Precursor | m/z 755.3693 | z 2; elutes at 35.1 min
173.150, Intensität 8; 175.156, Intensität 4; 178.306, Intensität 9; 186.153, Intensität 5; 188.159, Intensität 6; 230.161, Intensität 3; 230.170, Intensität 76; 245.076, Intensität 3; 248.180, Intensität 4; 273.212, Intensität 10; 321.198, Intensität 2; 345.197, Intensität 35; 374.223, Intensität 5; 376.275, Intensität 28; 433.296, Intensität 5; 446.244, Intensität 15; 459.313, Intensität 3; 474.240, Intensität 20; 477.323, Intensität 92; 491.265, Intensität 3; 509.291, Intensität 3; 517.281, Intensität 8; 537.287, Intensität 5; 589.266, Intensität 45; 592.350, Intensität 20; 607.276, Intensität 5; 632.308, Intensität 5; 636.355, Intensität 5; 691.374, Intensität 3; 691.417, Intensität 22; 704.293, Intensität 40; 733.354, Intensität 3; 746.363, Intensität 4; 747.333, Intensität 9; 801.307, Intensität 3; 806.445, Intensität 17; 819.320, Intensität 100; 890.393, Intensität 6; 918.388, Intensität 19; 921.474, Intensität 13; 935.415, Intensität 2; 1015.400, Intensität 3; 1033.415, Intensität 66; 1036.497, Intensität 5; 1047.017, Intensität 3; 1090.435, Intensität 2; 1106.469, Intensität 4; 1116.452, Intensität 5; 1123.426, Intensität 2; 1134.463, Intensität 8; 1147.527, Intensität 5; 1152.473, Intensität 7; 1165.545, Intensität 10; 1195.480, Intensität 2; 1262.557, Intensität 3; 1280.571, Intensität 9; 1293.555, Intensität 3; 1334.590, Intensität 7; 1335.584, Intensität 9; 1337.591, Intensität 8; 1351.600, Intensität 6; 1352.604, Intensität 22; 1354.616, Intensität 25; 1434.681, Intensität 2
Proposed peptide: (+229.16)-DEDDDVDTK(+229.16) (prob. 0.99)
Formula: C56[13C]8H102N12[15N]2O27
Monoisotopic mass: 1508.7248 Da
Precursor error: -0.5 ppm
Matched intensity: 75%
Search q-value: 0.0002
Cleavage: one end was not made by the enzyme
Order not fixed by the main ion series: none
Labelled peaks: 230.170 is cleaved tag, 245.076 is int ED, 345.197 is b1, 376.275 is y1, 446.244 is a2, 459.313 is y2-H2O, 474.240 is b2, 477.323 is y2, 589.266 is b3, 592.350 is y3, 691.417 is y4, 704.293 is b4, 746.363 is precursor-H2O(2+), 801.307 is b5-H2O, 806.445 is y5, 819.320 is b5, 890.393 is a6, 918.388 is b6, 921.474 is y6, 1015.400 is b7-H2O, 1033.415 is b7, 1036.497 is y7, 1106.469 is a8, 1116.452 is b8-H2O, 1134.463 is b8, 1147.527 is y8-H2O, 1165.545 is y8

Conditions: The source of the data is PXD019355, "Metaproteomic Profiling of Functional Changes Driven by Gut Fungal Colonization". organism=Mus musculus. Proteins were subjected to digestion with trypsin. MS/MS on Orbitrap Fusion Lumos, fragmentation by HCD.